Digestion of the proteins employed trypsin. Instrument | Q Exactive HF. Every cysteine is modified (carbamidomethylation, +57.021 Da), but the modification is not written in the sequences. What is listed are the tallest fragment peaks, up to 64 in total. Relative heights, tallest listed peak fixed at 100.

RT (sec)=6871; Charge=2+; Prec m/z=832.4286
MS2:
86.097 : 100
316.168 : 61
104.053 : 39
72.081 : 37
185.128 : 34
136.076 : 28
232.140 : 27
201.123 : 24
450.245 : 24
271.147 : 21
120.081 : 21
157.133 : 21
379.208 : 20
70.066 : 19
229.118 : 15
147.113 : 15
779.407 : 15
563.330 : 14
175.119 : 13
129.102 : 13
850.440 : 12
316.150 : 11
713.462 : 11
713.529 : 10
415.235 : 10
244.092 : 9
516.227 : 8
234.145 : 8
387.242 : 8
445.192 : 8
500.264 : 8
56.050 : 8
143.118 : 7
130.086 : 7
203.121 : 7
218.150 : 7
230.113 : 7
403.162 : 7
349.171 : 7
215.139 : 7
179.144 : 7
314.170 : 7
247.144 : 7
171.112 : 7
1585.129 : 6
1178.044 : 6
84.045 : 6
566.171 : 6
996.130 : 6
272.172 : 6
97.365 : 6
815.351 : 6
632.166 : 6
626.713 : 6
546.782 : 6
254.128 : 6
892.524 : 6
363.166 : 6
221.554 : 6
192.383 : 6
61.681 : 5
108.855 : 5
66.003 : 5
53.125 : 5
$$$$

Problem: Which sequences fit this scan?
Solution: ALMVGDNLATDIAFGR (confidence 99%)

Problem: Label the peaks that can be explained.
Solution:
imm(L/I)	86.097
b3	316.168
imm(M)	104.053
imm(V)	72.081
b2	185.128
y2	232.140
internal-DI-CO	201.123
y4	450.245
imm(F)	120.081
a2	157.133
y3	379.208
internal-DI	229.118
y7	779.407
y5	563.330
y1	175.119
y8	850.440
b4	415.235
a4	387.242
internal-MVGD	403.162

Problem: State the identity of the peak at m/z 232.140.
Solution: m/z 232.140 corresponds to y2, i.e. the last 2 residues (GR), charge 1+.

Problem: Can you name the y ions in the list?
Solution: y1, y2, y3, y4, y5, y7 and y8.